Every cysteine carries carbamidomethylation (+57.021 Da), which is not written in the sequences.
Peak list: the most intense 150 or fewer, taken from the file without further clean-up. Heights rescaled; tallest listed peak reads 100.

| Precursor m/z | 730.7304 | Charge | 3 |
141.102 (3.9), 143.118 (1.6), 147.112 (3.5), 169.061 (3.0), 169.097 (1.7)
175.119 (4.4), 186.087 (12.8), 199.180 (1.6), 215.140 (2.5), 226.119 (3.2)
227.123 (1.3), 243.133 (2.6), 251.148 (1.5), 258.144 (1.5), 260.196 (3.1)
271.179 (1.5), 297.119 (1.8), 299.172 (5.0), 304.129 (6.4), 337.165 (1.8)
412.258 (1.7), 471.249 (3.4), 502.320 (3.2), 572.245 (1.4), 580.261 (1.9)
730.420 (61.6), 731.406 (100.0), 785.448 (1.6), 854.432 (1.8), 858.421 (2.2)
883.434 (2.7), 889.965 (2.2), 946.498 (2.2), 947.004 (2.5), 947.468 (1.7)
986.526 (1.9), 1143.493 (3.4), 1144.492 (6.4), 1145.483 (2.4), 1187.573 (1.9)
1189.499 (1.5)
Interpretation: GQLLALTIQHEKPDLEEQK
Certainty: 90%
Molecular formula: C96H160N26O32
Theoretical neutral mass: 2189.1692 Da
Explained intensity: 15%
Bond coverage: 6 of 18
Source protein: Cytoplasmic dynein 2 heavy chain 1 (DYNC2H1, A0AAA9TWT4)
Residues: 3408-3426
Interpreted peaks: 147.11 is y1 +K | 858.42 is y7 | 986.53 is y8 +K | 889.97 is y15^2 | 946.50 is y16^2 +L | 186.09 is b2 +GQ | 299.17 is b3 +L | 412.26 is b4 +L | 258.14 is y2-NH3 | 169.06 is b2-NH3 | 271.18 is a3 | 947.00 is y16^2+i

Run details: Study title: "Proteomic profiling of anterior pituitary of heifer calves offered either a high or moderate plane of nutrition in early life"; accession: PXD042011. Species sampled: Bos taurus. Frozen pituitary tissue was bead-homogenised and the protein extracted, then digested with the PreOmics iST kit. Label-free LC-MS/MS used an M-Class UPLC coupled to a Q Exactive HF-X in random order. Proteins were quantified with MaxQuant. Sample conditions: material: anterior pituitary; treatment: high plane of nutrition; time: 21 weeks of age. Enzyme used for proteolysis: trypsin. Fragmentation used: HCD.